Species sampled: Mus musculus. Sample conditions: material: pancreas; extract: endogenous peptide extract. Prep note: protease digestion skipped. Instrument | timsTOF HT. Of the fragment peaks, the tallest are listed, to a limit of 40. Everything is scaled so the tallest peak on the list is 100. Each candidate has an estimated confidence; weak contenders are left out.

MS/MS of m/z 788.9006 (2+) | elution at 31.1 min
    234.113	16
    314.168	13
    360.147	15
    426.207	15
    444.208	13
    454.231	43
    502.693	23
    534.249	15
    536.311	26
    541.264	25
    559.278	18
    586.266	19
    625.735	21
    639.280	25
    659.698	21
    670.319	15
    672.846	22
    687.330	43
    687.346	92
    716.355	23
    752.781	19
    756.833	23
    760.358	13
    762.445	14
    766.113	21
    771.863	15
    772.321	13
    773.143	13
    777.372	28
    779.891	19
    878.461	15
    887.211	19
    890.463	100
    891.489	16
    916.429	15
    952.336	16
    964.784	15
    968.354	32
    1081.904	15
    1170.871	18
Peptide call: VPEQPPELPQLDSQ (prob. 0.90)
Mods: none; Molecular formula: C69H109N17O25; Theoretical neutral mass: 1575.7781 Da; Error: +5.4 ppm; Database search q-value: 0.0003; Neutral mass: 1575.787 Da; Order taken from the database: V1-Q4, P5-E7, P9-D12, S13-Q14
Matched peaks: 234.113 y(2), 444.208 y(4)-18, 454.231 b(4), 534.249 b(5)-17, 541.264 internal PQLDS, 687.330 y(6), 760.358 b(7)-17, 777.372 b(7), 779.891 prec-18(2+), 890.463 b(8)